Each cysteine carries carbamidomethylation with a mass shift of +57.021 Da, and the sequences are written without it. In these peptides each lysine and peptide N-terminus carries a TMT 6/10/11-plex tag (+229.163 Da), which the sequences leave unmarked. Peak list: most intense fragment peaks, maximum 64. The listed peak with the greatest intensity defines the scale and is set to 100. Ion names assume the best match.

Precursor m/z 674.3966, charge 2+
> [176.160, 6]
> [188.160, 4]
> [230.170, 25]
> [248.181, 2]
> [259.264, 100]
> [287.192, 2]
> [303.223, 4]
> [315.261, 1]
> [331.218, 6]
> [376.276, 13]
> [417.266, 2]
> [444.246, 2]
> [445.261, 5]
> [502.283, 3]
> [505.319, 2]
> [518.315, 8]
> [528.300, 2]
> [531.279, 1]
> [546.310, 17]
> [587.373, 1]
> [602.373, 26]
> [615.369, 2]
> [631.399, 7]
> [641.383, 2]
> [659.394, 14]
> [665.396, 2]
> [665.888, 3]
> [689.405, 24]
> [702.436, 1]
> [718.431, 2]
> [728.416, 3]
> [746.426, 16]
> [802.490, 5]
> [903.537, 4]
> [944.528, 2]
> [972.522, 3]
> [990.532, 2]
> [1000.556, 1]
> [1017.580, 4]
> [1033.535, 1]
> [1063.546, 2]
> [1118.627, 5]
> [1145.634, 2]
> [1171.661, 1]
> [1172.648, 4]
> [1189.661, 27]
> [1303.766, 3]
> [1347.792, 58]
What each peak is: {"intact tag": 230.17, "a1+": 303.22, "b1+": 331.22, "y1+": 376.28, "a2+": 417.27, "b2+": 445.26, "y2+": 505.32, "a3+": 518.32, "b3-H2O+": 528.30, "b3+": 546.31, "y3+": 602.37, "a4+": 631.40, "b4-H2O+": 641.38, "b4+": 659.39, "p-H2O++": 665.40, "p-NH3++": 665.89, "y4+": 689.41, "a5+": 718.43, "b5-H2O+": 728.42, "b5+": 746.43, "y5+": 802.49, "y6+": 903.54, "a7+": 944.53, "b7+": 972.52, "y7-NH3+": 1000.56, "y7+": 1017.58, "p+": 1347.79}
ID: TNTISPEK (confidence 99%)
PTMs: only the fixed ones
Molecular formula: C53[13C]8H104N12[15N]2O19
Theoretical neutral mass: 1346.7811 Da
Mass error: -1.8 ppm
Bond coverage: 7 of 7
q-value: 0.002
Protein match: Spore coat protein E (cotE, P14016)
Position in protein: 23-30
Specificity: one end was not made by the enzyme
Stretches of unproven order: none

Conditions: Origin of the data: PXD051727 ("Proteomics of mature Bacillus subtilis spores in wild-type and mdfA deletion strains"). The sample was taken from Bacillus subtilis PY79. The sample: strain: PY79; material: mature spores; extract: high pH reversed-phase peptide fraction; fraction: 6. Proteolysis: trypsin. Recorded on Orbitrap Fusion.